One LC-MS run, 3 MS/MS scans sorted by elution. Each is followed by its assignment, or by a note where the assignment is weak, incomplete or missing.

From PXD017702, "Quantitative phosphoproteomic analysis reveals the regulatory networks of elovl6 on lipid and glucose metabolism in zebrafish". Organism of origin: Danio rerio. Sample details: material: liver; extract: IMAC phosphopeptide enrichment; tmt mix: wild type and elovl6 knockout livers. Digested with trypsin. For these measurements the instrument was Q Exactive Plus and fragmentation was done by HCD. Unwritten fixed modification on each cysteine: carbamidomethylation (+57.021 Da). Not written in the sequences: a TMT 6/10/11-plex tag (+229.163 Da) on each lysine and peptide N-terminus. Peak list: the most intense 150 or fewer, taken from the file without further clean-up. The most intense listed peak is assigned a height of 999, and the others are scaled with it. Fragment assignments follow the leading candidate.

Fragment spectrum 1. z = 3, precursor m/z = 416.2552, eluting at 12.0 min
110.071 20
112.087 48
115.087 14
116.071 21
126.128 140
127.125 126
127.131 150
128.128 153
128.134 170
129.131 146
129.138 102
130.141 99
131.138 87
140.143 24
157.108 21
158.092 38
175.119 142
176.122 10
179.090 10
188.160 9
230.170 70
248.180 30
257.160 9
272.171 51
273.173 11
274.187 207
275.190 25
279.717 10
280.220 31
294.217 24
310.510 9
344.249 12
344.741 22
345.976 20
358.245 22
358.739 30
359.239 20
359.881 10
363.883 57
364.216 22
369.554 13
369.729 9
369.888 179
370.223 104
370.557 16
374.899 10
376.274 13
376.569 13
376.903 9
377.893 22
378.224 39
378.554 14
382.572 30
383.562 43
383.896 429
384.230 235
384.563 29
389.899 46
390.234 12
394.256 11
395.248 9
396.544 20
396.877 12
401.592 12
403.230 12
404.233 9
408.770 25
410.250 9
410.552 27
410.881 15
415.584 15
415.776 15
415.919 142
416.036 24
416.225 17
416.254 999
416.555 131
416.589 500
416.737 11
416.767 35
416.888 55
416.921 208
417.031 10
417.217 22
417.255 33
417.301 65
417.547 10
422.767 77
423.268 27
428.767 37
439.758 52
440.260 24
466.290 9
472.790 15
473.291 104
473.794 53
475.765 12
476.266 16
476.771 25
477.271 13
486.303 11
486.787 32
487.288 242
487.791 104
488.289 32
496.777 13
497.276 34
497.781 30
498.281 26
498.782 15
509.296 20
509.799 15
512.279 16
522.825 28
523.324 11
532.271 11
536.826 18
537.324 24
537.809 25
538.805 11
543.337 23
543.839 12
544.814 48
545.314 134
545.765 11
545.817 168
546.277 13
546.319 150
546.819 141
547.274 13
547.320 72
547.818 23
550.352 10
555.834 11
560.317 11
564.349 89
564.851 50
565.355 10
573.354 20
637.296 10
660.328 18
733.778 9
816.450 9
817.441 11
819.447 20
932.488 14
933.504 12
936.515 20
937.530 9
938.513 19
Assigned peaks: no ion series assigned
Candidate: no confident match

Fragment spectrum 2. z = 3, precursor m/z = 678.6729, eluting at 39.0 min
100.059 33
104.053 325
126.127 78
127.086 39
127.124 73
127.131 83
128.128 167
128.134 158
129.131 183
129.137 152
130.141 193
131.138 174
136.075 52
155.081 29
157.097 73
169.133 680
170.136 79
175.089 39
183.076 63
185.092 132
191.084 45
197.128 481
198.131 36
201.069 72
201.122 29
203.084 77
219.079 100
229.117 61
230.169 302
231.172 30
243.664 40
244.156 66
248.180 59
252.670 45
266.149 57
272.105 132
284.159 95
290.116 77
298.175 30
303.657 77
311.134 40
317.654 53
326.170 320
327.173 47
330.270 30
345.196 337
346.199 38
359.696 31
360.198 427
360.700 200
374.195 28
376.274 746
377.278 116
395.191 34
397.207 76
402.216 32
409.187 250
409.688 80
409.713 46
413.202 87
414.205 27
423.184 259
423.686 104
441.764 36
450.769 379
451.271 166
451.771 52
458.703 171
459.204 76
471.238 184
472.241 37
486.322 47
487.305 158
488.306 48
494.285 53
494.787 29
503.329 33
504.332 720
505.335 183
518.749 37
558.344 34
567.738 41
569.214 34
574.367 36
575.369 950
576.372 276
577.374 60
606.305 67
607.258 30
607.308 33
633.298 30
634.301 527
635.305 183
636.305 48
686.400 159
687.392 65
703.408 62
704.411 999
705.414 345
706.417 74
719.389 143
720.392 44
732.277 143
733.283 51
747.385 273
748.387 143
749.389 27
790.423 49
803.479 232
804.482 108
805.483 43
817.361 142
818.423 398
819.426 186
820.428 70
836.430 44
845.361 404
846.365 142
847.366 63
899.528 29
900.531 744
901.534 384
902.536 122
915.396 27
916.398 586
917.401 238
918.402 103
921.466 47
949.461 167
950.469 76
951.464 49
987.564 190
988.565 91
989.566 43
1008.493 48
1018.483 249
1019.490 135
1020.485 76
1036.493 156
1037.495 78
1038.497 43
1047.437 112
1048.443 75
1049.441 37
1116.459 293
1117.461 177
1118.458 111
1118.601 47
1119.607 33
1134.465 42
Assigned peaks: Imm-M 104.053; reporter ion 126.127; reporter ion 127.124; reporter ion 127.131; reporter ion 128.128; reporter ion 128.134; reporter ion 129.131; reporter ion 129.137; reporter ion 130.141; reporter ion 131.138; Imm-Y 136.075; cleaved tag 230.169; cleaved tag 13C 231.172; y2-NH3++ 244.156; y2++ 252.670; int(SPV-H2O) 266.149; int(AMS-H2O) 272.105; int(SPV) 284.159; int(AMS) 290.116; int(PVE) 326.170; int(PVE) 13C 327.173; y1+ 376.274; y1+ 13C 377.278; int(PVEA) 397.207; int(SPVE) 413.202; int(SPVE) 13C 414.205; y6-H2O++ 441.764; y6++ 450.769; y6++ 13C 451.271; y6++ 13C2 451.771; y2-H2O+ 486.322; y2-NH3+ 487.305; y2-NH3+ 13C 488.306; y7++ 494.285; y7++ 13C 494.787; y2+ 504.332; y2+ 13C 505.335; y3-NH3+ 558.344; y3+ 575.369; y3+ 13C 576.372; y3+ 13C2 577.374; y4-H2O+ 686.400; y4+ 704.411; y4+ 13C 705.414; y4+ 13C2 706.417; y5+ 803.479; y5+ 13C 804.482; y5+ 13C2 805.483; y6+ 900.531; y6+ 13C 901.534; y6+ 13C2 902.536; y7+ 987.564; y7+ 13C 988.565; y7+ 13C2 989.566; b8-NH3+ 1116.459; b8-NH3+ 13C 1117.461; b8-NH3+ 13C2 1118.458; y8+ 1118.601; y8+ 13C 1119.607
Candidate: NGS[Phospho]YIAMSPVEAQK at M+1
Assignment confidence: 75%
Alternatives: none

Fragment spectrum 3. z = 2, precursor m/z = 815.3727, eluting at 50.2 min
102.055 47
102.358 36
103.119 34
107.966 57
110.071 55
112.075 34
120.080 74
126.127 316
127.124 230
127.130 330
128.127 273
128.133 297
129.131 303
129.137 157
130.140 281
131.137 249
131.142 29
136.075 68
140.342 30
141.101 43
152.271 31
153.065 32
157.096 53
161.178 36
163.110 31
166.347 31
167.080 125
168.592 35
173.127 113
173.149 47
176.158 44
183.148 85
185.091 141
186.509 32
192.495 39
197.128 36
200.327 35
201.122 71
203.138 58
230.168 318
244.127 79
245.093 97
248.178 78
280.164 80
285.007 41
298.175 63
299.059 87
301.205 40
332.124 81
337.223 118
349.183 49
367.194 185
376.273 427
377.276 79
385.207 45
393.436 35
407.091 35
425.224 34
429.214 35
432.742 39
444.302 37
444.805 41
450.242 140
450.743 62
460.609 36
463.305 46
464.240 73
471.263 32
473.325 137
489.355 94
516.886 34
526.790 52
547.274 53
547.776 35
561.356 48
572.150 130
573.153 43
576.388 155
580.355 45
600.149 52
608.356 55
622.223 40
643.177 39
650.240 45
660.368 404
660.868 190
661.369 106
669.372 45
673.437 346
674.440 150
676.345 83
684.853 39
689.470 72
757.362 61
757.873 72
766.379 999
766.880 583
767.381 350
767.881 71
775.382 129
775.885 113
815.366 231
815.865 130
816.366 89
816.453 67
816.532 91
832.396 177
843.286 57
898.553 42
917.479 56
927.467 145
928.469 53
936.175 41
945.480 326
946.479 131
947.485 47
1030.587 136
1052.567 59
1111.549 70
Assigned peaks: no ion series assigned
Candidate: unidentified